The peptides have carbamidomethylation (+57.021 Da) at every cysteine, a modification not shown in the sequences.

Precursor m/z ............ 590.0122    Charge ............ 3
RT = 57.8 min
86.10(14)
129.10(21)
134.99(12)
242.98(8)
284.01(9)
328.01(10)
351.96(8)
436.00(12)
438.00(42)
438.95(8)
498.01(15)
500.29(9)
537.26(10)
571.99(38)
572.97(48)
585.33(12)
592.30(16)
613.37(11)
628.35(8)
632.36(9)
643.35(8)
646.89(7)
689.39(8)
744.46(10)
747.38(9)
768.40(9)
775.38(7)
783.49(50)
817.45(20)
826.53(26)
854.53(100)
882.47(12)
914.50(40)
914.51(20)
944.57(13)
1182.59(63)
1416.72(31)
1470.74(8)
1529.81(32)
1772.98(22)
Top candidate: MRVILLGAPGAGKGTQAK
Reliability: 0.90
PTMs: none | Formula: C77H138N24O21S | Precursor error: -2.3 ppm | Explained intensity: 34% | Backbone bonds with an ion: 4 of 17 | From protein: Adenylate kinase (adk, Q3KHE3) | Order not fixed by the main ion series: M1-G7, G10-A11, G12-K18
Interpreted peaks:
86.10(14) (imm. L/I)
129.10(21) (y1-H2O+)
134.99(12) (none)
242.98(8) (none)
284.01(9) (none)
328.01(10) (none)
351.96(8) (none)
436.00(12) (none)
438.00(42) (none)
438.95(8) (none)
498.01(15) (none)
500.29(9) (none)
537.26(10) (none)
571.99(38) (none)
572.97(48) (none)
585.33(12) (none)
592.30(16) (none)
613.37(11) (none)
628.35(8) (none)
632.36(9) (none)
643.35(8) (none)
646.89(7) (none)
689.39(8) (y7+)
744.46(10) (none)
747.38(9) (none)
768.40(9) (none)
775.38(7) (none)
783.49(50) (b7+)
817.45(20) (y9+)
826.53(26) (a8+)
854.53(100) (b8+)
882.47(12) (none)
914.50(40) (y10+)
914.51(20) (none)
944.57(13) (none)
1182.59(63) (none)
1416.72(31) (none)
1470.74(8) (none)
1529.81(32) (none)
1772.98(22) (none)

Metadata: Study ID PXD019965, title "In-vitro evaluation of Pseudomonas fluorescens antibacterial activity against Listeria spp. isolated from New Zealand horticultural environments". The specimen is from Pseudomonas fluorescens. The sample: material: cells; medium: BHI broth; time: 24 h growth; extract: whole-cell lysate, tryptic digest. Protease for the digest: trypsin. Mass spectrometer used: TripleTOF 6600.